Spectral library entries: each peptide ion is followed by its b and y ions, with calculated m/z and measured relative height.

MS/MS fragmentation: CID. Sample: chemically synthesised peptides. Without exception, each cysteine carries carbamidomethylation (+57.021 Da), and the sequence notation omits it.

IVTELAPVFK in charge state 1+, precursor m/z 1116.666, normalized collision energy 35
393.250=0.01 y3+,443.250=0.04 b4+,490.302=1.00 y4+,556.334=0.09 b5+,561.340=0.24 y5+,
627.371=0.12 b6+,674.424=0.17 y6+,724.424=0.07 b7+,803.466=0.07 y7+,823.492=0.11 b8+,
904.514=0.14 y8+,970.561=0.27 b9+,1003.582=0.01 y9+

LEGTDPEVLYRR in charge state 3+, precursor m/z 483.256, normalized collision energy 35
175.119=0.01 y1+,243.134=0.18 b2+,300.155=0.01 b3+,304.187=0.01 y4++,353.722=0.02 y5++,
401.203=0.01 b4+,466.769=0.17 y7++,494.283=0.01 y3+,516.230=0.03 b5+,524.283=0.03 y8++,
574.807=0.03 y9++,603.317=1.00 y10++,607.367=0.01 y4+,667.839=0.30 y11++,706.436=0.01 y5+,
742.325=0.01 b7+,841.394=0.01 b8+,1117.541=0.01 b10+

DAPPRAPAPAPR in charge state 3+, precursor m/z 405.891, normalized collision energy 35
175.119=0.01 y1+,187.071=0.16 b2+,220.634=0.15 y4++,256.153=0.01 y5++,269.143=0.01 b5++,
272.172=0.01 y2+,284.124=0.04 b3+,304.661=0.03 b6++,304.679=0.03 y6++,343.209=0.02 y3+,
353.188=0.01 b7++,381.177=0.01 b4+,388.706=0.11 b8++,418.248=0.01 y8++,437.233=0.01 b9++,
440.262=0.17 y4+,466.775=0.47 y9++,472.751=0.02 b10++,511.299=0.01 y5+,515.301=1.00 y10++,
521.277=0.01 b11++,608.315=0.01 b6+,608.352=0.01 y6+,776.405=0.03 b8+,835.490=0.01 y8+

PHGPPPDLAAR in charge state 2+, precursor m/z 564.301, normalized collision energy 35
175.119=0.05 y1+,235.119=0.47 b2+,246.156=0.02 y2+,273.156=0.01 y5++,292.140=0.09 b3+,
292.153=0.09 b6++,317.193=0.01 y3+,321.682=0.01 y6++,349.666=0.01 b7++,370.208=0.02 y7++,
389.193=0.02 b4+,406.208=0.01 b8++,418.735=0.07 y8++,430.277=0.24 y4+,447.246=0.05 y9++,
477.246=0.07 b10++,486.246=0.11 b5+,515.775=0.21 y10++,545.304=0.03 y5+,583.299=0.02 b6+,
642.357=0.02 y6+,698.326=0.14 b7+,739.410=0.11 y7+,811.410=0.02 b8+,836.462=0.34 y8+,
882.447=0.02 b9+,893.484=1.00 y9+,953.484=0.06 b10+,1030.543=0.02 y10+

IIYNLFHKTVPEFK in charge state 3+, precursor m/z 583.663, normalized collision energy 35
212.116=0.01 y3++,227.175=0.08 b2+,294.181=0.09 y2+,310.176=0.01 y5++,390.239=0.02 b3+,
423.224=0.01 y3+,451.250=0.01 b7++,493.277=0.04 y8++,504.282=0.01 b4+,515.298=0.02 b8++,
520.277=0.11 y4+,565.821=0.19 b9++,615.356=0.05 b10++,617.366=0.02 b5+,619.345=0.02 y5+,
623.353=0.02 y10++,663.882=0.01 b11++,680.375=0.05 y11++,720.393=0.07 y6+,728.403=0.20 b12++,
761.906=1.00 y12++,764.434=0.02 b6+,801.938=0.03 b13++,818.448=0.13 y13++,848.488=0.01 y7+,
901.493=0.01 b7+,985.547=0.01 y8+,1029.588=0.01 b8+,1229.704=0.01 b10+,1359.742=0.01 y11+

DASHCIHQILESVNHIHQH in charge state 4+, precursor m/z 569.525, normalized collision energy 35
187.071=0.08 b2+,206.085=0.01 b4++,211.101=0.02 y3++,224.451=0.01 y5+++,262.465=0.01 y6+++,
274.103=0.04 b3+,274.450=0.04 b7+++,284.135=0.11 y2+,286.100=0.03 b5++,295.488=0.02 y7+++,
317.136=0.01 b8+++,324.498=0.03 y8+++,336.172=0.11 y5++,342.642=0.04 b6++,367.513=0.06 y9+++,
393.194=0.15 y6++,405.207=0.05 y10+++,411.162=0.33 b4+,411.172=0.33 b7++,421.194=0.35 y3+,
435.540=0.03 b11+++,442.728=0.04 y7++,442.902=0.04 y11+++,464.551=0.04 b12+++,475.201=1.00 b8++,
485.588=0.07 y12+++,486.244=0.27 y8++,497.573=0.14 b13+++,531.274=0.22 y13+++,531.743=0.84 b9++,
534.278=0.61 y4+,535.588=0.30 b14+++,571.193=0.01 b5+,581.274=0.35 b15+++,588.285=0.26 b10++,
607.307=0.56 y10++,618.969=0.23 b16+++,622.313=0.41 y15+++,652.806=0.22 b11++,663.849=0.70 y11++,
667.999=0.24 y16+++,671.337=0.18 y5+,684.277=0.19 b6+,696.322=0.19 b12++,697.010=0.85 y17+++,
707.341=0.73 b18+++,720.689=0.11 y18+++,727.879=0.18 y12++,745.856=0.07 b13++,785.380=0.17 y6+,
796.408=0.08 y13++,802.878=0.38 b14++,821.336=0.23 b7+,871.407=0.19 b15++,884.449=0.02 y7+,
927.949=0.20 b16++,932.965=0.05 y15++,949.394=0.03 b8+,971.481=0.04 y8+,996.479=0.15 b17++,
1001.495=0.01 y16++,1060.508=0.02 b18++,1062.479=0.03 b9+,1080.529=0.01 y18++,1100.523=0.03 y9+,
1175.563=0.02 b10+,1213.607=0.01 y10+,1304.605=0.01 b11+,1391.637=0.01 b12+,1454.750=0.01 y12+,
1490.706=0.01 b13+,1604.749=0.01 b14+

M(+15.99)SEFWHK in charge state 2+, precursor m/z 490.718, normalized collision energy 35
147.113=0.17 y1+,235.075=0.61 b2+,284.172=0.27 y2+,364.117=0.42 b3+,373.685=0.11 y5++,
417.201=0.20 y6++,417.666=0.20 b6++,470.251=0.54 y3+,511.186=0.19 b4+,617.319=0.85 y4+,
697.265=0.24 b5+,746.362=0.71 y5+,833.394=0.63 y6+,834.324=1.00 b6+

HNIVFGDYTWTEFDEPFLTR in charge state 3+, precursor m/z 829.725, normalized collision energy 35
252.109=0.01 b2+,276.167=0.12 y2+,317.190=0.03 y5++,365.193=0.02 b3+,381.711=0.02 y6++,
389.251=0.06 y3+,392.193=0.02 b7++,439.224=0.01 y7++,464.262=0.17 b4+,512.759=0.03 y8++,
524.248=0.02 b9++,536.319=0.03 y4+,577.280=0.02 y9++,611.330=0.07 b5+,617.288=0.07 b10++,
627.804=0.09 y10++,633.372=0.98 y5+,667.812=0.20 b11++,668.352=0.20 b6+,720.843=0.16 y11++,
732.333=0.32 b12++,762.414=0.29 y6+,771.367=0.09 y12++,783.378=0.13 b7+,805.867=0.49 b13++,
852.899=0.03 y13++,863.381=0.14 b14++,877.441=0.45 y7+,910.412=0.05 y14++,927.902=1.00 b15++,
938.923=0.03 y15++,946.442=0.12 b8+,976.429=0.03 b16++,1012.457=0.05 y16++,1024.510=0.52 y8+,
1047.489=0.23 b9+,1049.963=0.09 b17++,1106.505=0.49 b18++,1153.552=0.20 y9+,1157.029=0.34 b19++,
1175.555=0.01 y19++,1233.569=0.18 b10+,1254.600=0.11 y10+,1334.616=0.05 b11+,1440.679=0.01 y11+,
1463.659=0.06 b12+,1541.727=0.01 y12+,1610.727=0.01 b13+,1725.754=0.01 b14+,1854.797=0.02 b15+

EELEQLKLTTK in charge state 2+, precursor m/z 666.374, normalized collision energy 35
248.160=0.13 y2+,259.092=0.12 b2+,295.697=0.01 y5++,349.208=0.25 y3+,352.239=0.04 y6++,
372.177=0.09 b3+,416.269=0.19 y7++,462.292=0.39 y4+,480.790=0.24 y8++,492.274=0.11 b8++,
501.219=0.13 b4+,537.332=1.00 y9++,590.387=0.33 y5+,593.322=0.22 b10++,601.853=0.65 y10++,
629.278=0.13 b5+,703.471=0.33 y6+,742.362=0.17 b6+,831.530=0.36 y7+,870.457=0.11 b7+,
960.572=0.51 y8+,983.541=0.18 b8+,1073.656=0.14 y9+,1084.589=0.13 b9+,1185.636=0.16 b10+,
1202.699=0.03 y10+